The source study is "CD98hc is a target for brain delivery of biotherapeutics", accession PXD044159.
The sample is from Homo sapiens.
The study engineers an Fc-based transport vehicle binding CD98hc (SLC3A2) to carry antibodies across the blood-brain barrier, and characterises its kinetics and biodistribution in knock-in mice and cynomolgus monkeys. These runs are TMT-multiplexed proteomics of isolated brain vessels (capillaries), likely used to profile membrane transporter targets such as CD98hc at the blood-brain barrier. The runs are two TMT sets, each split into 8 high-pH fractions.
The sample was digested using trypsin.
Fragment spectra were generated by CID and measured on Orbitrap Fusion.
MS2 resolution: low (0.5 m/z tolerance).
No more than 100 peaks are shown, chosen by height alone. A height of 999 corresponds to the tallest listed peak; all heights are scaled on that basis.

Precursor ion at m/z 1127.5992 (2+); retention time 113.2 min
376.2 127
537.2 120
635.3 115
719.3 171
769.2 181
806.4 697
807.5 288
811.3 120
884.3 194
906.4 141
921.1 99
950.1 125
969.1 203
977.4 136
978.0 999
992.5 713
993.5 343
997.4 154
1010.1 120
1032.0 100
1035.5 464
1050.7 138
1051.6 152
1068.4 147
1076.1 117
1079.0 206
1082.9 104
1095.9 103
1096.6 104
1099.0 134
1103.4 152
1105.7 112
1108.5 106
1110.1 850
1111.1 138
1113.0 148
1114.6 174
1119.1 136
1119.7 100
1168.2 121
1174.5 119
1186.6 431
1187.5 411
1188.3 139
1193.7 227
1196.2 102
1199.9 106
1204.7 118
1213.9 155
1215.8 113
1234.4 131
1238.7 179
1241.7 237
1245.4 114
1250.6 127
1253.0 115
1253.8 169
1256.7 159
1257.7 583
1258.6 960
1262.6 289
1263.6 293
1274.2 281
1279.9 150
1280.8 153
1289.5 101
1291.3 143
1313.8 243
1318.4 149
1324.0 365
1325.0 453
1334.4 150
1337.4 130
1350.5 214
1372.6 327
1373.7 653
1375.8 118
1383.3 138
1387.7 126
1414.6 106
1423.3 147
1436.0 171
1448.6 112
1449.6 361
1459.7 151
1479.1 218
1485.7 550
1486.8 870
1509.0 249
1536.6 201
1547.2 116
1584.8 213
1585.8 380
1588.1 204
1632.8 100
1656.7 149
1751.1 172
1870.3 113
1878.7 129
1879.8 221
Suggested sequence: GQDLGQAVLDAGHSVSTLEK(tmt), 0.99
Modified residues: a TMT 6/10/11-plex tag on K20
Elemental formula: C93[13C]4H161N26[15N]O34
Matched intensity: 32%
Bonds covered: 13 of 19
Species: Homo sapiens
Neutral mass: 2253.184 Da
Labelled peaks: {"376.2": "y1", "719.3": "y4", "806.4": "y5", "992.5": "y7", "1186.6": "y9", "1257.7": "y10", "1372.6": "y11", "1485.7": "y12", "1584.8": "y13", "921.1": "y16++", "978.0": "y17++", "1035.5": "y18++", "1099.0": "y19++", "769.2": "b8", "997.4": "b10", "1068.4": "b11", "1262.6": "b13", "1448.6": "b15", "1878.7": "b19", "1108.5": "b12-NH3", "807.5": "y5 iso1", "993.5": "y7 iso1"}